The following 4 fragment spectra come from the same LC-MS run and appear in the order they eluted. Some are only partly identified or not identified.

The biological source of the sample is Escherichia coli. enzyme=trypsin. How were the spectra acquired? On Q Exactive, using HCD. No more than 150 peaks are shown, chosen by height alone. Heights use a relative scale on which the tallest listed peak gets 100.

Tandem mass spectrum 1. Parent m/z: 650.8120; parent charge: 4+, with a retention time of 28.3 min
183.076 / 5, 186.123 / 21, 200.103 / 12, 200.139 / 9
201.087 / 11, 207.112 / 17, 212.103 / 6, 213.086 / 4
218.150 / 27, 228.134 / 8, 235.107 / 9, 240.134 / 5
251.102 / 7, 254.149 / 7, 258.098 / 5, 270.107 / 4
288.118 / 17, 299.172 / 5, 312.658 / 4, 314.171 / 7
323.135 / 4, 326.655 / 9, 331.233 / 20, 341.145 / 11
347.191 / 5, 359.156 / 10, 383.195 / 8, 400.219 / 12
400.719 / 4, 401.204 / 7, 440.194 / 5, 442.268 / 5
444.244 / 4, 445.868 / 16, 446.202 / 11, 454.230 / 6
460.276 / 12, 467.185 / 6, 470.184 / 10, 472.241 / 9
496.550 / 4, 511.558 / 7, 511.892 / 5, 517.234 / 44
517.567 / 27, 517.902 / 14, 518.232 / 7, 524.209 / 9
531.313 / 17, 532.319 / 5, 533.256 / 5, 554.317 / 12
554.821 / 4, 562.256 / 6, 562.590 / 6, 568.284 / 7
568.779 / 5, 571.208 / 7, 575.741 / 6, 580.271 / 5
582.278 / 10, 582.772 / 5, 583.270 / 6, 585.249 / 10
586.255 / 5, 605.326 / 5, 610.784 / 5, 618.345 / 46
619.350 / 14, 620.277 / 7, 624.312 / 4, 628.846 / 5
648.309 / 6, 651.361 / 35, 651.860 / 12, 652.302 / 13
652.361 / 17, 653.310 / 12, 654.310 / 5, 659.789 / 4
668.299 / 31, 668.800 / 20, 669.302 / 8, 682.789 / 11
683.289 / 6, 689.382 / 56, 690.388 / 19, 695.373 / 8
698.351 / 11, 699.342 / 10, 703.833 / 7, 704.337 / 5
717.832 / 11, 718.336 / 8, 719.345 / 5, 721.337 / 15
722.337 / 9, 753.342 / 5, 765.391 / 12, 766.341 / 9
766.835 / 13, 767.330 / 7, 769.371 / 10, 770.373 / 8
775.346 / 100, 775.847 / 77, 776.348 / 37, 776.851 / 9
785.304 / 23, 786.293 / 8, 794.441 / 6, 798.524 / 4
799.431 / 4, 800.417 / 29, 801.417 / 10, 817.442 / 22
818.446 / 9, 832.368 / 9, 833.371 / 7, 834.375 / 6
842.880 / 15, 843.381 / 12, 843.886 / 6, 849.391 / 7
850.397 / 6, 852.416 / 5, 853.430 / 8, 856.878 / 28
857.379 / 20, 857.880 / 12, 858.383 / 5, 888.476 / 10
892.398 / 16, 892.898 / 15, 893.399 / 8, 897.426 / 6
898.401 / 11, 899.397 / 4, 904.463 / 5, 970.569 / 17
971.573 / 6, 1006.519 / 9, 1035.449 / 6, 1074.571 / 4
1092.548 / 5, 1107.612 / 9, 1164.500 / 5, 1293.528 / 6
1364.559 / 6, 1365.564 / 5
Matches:
- (+57.02)-KAEEHISSSHGDVDYAQASAELAK (low, 55%)
- K(+57.02)AEEHISSSHGDVDYAQASAELAK (very low, 20%)
Localization is not certain.
Annotation for the first candidate: 775.35 (b14++) | 775.85 (b14++ isotope) | 689.38 (y7) | 618.35 (y6) | 517.23 (b14+++) | 776.35 (b14++ 2nd isotope) | 668.30 (b12++) | 800.42 (y8-NH3) | 856.88 (b15++) | 517.57 (b14+++ isotope) | 218.15 (y2) | 817.44 (y8) | 186.12 (b1) | 857.38 (b15++ isotope) | 331.23 (y3) | 668.80 (b12++ isotope) | 690.39 (y7 isotope) | 207.11 (YA-CO internal) | 288.12 (SAE internal) | 531.31 (y5) | 892.40 (b16++) | 445.87 (b12+++) | 892.90 (b16++ isotope) | 619.35 (y6 isotope) | 517.90 (b14+++ 2nd isotope) | 766.84 (b14-NH3++) | 400.22 (y8-H2O++) | 460.28 (y4) | 200.10 (AQ internal) | 765.39 (b6) | 857.88 (b15++ 2nd isotope) | 201.09 (AE internal) | 446.20 (b12+++ isotope) | 717.83 (b13++) | 801.42 (y8-NH3 isotope) | 888.48 (y9) | 359.16 (ASAE internal) | 582.28 (b10++) | 326.66 (b5++) | 200.14 (y2-H2O) | 776.85 (b14++ 3rd isotope) | 766.34 (b14-H2O++) | 818.45 (y8 isotope) | 235.11 (YA internal) | 669.30 (b12++ 2nd isotope) | 718.34 (b13++ isotope) | 893.40 (b16++ 2nd isotope) | 383.20 (b6++) | 767.33 (b14-NH3++ isotope) | 518.23 (b14+++ 3rd isotope) | 401.20 (SAEL internal) | 314.17 (AEL internal) | 467.19 (AEEH internal) | 183.08 (AE-H2O internal) | 240.13 (b2-NH3) | 532.32 (y5 isotope) | 858.38 (b15++ 3rd isotope) | 852.42 (b7) | 442.27 (y4-H2O) | 610.78 (b11++) | 400.72 (y8-H2O++ isotope) | 799.43 (y8-H2O) | 624.31 (y12-H2O++) | 659.79 (b12-NH3++) | 270.11 (SAE-H2O internal)

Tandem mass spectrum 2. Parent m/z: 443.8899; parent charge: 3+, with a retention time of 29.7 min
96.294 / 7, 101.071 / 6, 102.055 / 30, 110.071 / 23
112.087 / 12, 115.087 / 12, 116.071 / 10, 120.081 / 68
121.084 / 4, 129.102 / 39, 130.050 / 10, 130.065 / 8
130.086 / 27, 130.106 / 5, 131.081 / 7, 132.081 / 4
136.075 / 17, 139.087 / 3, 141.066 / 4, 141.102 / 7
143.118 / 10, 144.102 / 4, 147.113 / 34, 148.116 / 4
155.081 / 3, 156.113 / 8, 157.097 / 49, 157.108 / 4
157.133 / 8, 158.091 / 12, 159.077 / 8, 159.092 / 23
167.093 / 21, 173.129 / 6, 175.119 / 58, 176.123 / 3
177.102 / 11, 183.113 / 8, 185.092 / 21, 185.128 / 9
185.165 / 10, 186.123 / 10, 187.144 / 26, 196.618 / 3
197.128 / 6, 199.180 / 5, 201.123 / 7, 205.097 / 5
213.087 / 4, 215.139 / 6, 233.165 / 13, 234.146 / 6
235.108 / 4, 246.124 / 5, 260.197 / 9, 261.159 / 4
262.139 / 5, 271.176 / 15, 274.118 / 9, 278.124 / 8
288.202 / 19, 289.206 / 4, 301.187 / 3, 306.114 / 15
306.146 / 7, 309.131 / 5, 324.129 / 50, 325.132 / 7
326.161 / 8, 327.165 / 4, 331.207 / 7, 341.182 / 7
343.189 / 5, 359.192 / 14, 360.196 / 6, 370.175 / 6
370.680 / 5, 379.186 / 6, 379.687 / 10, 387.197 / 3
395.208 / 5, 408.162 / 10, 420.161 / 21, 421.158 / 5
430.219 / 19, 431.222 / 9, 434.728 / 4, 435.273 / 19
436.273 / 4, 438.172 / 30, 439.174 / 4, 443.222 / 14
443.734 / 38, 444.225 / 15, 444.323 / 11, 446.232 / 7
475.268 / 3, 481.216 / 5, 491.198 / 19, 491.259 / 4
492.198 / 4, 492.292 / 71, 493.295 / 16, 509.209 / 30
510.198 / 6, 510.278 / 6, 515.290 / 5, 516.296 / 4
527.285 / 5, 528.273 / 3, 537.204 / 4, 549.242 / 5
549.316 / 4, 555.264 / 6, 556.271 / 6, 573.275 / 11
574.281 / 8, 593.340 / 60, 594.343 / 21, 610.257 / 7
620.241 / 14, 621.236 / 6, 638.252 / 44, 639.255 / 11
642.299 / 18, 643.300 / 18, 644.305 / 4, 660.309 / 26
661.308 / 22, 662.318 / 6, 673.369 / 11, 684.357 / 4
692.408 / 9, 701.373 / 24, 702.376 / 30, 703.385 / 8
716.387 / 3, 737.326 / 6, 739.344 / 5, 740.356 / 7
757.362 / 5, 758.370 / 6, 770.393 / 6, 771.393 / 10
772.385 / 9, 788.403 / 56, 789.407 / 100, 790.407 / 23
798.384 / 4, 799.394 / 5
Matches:
- (+57.02)-EHNAEVTGFIR (low, 45%)
- EH(+57.02)NAEVTGFIR (very low, 25%)
Localization is not certain.
Annotation for the first candidate: 492.29 (y4) | 120.08 (immonium F) | 593.34 (y5) | 175.12 (y1) | 324.13 (b2) | 638.25 (b5) | 509.21 (b4) | 438.17 (b3) | 102.06 (immonium E) | 110.07 (immonium H) | 420.16 (b3-H2O) | 594.34 (y5 isotope) | 435.27 (y3) | 288.20 (y2) | 491.20 (b4-H2O) | 493.30 (y4 isotope) | 271.18 (y2-NH3) | 620.24 (b5-H2O) | 112.09 (immonium R-NH3) | 158.09 (y1-NH3) | 639.26 (b5 isotope) | 692.41 (y6) | 159.08 (a1) | 306.15 (TGF internal) | 610.26 (a5) | 325.13 (b2 isotope) | 737.33 (b6) | 481.22 (a4) | 157.11 (y1-H2O) | 121.08 (immonium F isotope) | 439.17 (b3 isotope) | 436.27 (y3 isotope) | 289.21 (y2 isotope) | 492.20 (b4-H2O isotope) | 475.27 (y4-NH3) | 176.12 (y1 isotope)

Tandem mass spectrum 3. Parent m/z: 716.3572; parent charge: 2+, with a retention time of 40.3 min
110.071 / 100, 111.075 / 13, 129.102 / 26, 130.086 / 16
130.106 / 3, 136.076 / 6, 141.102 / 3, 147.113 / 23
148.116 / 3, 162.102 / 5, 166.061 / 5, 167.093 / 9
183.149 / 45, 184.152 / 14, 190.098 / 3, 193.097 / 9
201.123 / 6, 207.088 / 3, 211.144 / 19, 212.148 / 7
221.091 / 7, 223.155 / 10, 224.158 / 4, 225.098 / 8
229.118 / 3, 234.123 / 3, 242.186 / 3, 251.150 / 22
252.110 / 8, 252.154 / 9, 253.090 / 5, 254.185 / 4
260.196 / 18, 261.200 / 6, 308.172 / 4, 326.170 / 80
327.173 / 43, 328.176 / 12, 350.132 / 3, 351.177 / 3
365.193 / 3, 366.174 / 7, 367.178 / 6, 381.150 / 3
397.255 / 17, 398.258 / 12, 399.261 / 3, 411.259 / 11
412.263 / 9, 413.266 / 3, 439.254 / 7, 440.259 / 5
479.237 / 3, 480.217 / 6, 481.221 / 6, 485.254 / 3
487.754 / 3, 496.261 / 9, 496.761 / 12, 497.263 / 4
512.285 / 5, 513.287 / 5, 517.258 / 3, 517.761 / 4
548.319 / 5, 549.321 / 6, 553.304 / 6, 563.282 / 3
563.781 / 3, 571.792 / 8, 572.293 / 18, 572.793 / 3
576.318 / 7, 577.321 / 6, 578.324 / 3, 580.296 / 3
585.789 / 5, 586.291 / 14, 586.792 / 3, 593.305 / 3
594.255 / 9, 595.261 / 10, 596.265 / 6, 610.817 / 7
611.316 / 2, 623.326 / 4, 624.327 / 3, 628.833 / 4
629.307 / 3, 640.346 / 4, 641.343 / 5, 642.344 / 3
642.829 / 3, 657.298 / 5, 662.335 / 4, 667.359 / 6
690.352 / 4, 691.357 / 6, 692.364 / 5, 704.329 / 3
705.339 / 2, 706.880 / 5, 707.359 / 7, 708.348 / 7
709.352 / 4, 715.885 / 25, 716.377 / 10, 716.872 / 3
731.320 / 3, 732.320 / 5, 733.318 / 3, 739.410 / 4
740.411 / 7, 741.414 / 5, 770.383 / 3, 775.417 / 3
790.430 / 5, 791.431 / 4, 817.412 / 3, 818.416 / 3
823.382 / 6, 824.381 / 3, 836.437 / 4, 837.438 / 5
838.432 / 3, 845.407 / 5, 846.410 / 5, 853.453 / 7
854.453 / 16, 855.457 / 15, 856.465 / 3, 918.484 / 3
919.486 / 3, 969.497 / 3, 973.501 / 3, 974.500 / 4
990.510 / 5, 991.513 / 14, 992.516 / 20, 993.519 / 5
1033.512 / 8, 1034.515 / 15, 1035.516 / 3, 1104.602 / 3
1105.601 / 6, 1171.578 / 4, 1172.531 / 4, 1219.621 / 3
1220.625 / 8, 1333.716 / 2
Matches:
- GYEIH(+57.02)ISDEALK (moderate, 70%)
Annotation: 110.07 (immonium H) | 129.10 (y1-H2O) | 147.11 (y1) | 260.20 (y2) | 130.09 (y1-NH3) | 111.08 (immonium H isotope) | 193.10 (a2) | 221.09 (b2) | 707.36 (precursor-H2O++) | 261.20 (y2 isotope) | 136.08 (immonium Y) | 657.30 (b5) | 1172.53 (b10) | 662.34 (y6) | 485.25 (y8++) | 770.38 (b6) | 350.13 (b3) | 242.19 (y2-H2O) | 629.31 (a5) | 969.50 (y8) | 148.12 (y1 isotope) | 775.42 (y7) | 130.11 (y1-H2O isotope)

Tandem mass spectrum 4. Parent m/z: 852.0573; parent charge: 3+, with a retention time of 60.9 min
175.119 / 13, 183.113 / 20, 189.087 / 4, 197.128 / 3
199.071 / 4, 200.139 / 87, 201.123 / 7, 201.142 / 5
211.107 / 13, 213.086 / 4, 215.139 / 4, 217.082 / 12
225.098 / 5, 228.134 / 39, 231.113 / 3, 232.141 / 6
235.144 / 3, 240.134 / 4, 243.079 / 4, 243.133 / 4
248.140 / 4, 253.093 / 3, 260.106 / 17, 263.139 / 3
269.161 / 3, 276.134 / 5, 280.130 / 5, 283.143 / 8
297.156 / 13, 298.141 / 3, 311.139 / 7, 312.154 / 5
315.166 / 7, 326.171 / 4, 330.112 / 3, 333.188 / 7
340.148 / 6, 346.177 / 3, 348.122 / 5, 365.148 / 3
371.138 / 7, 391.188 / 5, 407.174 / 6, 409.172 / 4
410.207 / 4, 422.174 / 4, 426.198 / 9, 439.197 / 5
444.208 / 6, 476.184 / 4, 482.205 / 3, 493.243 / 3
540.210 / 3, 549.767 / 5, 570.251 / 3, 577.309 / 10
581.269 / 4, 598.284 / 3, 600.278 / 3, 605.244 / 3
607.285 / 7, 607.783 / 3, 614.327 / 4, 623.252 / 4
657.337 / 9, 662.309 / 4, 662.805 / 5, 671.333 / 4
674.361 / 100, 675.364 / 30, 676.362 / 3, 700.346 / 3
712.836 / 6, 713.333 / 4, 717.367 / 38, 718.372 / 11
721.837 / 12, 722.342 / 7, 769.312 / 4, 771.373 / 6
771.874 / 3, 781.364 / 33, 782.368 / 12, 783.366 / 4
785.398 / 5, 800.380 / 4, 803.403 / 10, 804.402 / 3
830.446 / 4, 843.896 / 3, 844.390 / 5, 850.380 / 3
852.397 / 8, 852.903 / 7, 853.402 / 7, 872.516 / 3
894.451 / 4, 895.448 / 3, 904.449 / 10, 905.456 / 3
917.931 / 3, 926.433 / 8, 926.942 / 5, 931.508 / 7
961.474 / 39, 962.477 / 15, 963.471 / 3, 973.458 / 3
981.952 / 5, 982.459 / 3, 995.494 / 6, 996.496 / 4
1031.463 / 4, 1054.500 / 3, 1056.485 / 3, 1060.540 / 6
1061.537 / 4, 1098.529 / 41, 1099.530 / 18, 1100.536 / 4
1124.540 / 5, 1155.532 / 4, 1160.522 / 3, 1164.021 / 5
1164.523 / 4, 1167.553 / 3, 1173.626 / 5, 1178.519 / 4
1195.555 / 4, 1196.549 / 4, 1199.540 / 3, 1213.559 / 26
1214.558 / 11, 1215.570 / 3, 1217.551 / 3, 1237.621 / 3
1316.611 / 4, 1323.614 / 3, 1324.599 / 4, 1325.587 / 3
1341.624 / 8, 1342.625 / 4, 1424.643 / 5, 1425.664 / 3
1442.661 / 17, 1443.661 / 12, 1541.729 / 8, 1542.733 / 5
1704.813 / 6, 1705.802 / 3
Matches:
- NLSEMQFYVTQN(+0.98)HGTEPPFTGR (very high, 99%)
Bonds covered: 18 of 21
Protein's organism: Escherichia coli
Order taken from the database: N1-L2, M5-Q6, P18-F19
Annotation: 674.36 (y6) | 200.14 (a2) | 1098.53 (y10) | 228.13 (b2) | 961.47 (y9) | 675.36 (y6 isotope) | 1213.56 (b10) | 183.11 (LS-H2O internal) | 1099.53 (y10 isotope) | 260.11 (MQ internal) | 1442.66 (y13) | 962.48 (y9 isotope) | 211.11 (b2-NH3) | 297.16 (b3-H2O) | 175.12 (y1) | 1443.66 (y13 isotope) | 217.08 (SE internal) | 721.84 (y13++) | 1214.56 (b10 isotope) | 904.45 (y8) | 577.31 (y5) | 803.40 (y7) | 426.20 (b4-H2O) | 657.34 (y6-NH3) | 1541.73 (y14) | 926.43 (y16++) | 283.14 (FY-CO internal) | 1341.62 (b11) | 315.17 (b3) | 311.14 (FY internal) | 722.34 (y13++ isotope) | 333.19 (y3) | 201.12 (LS internal) | 607.29 (y11++) | 712.84 (y13-H2O++) | 232.14 (y2) | 444.21 (b4) | 771.37 (y14++) | 407.17 (MQF internal) | 1704.81 (y15) | 662.81 (y12-NH3++) | 225.10 (N(+0.98)H-CO internal) | 201.14 (a2 isotope) | 439.20 (QFY internal) | 844.39 (y15-NH3++) | 549.77 (y10++) | 926.94 (y16++ isotope) | 1164.02 (y20++) | 981.95 (y17-NH3++) | 1542.73 (y14 isotope) | 276.13 (QF internal) | 1424.64 (y13-H2O) | 348.12 (SEM internal) | 785.40 (y7-H2O) | 1195.56 (b10-H2O) | 1324.60 (b11-NH3) | 199.07 (SE-H2O internal) | 1100.54 (y10 2nd isotope) | 410.21 (FYV internal) | 248.14 (QF-CO internal) | 662.31 (y12-H2O++) | 713.33 (y13-H2O++ isotope) | 1164.52 (y20++ isotope) | 1342.63 (b11 isotope) | 189.09 (SE-CO internal) | 476.18 (SEMQ internal) | 1196.55 (b10-H2O isotope) | 263.14 (YV internal) | 676.36 (y6 2nd isotope) | 298.14 (b3-NH3) | 235.14 (YV-CO internal) | 1705.80 (y15 isotope) | 771.87 (y14++ isotope) | 843.90 (y15-H2O++) | 905.46 (y8 isotope) | 330.11 (SEM-H2O internal) | 598.28 (y11-H2O++) | 982.46 (y17-NH3++ isotope) | 804.40 (y7 isotope) | 917.93 (y16-NH3++) | 850.38 (b7) | 346.18 (PFT internal) | 253.09 (N(+0.98)H internal) | 1215.57 (b10 2nd isotope) | 607.78 (y11++ isotope) | 1323.61 (b11-H2O)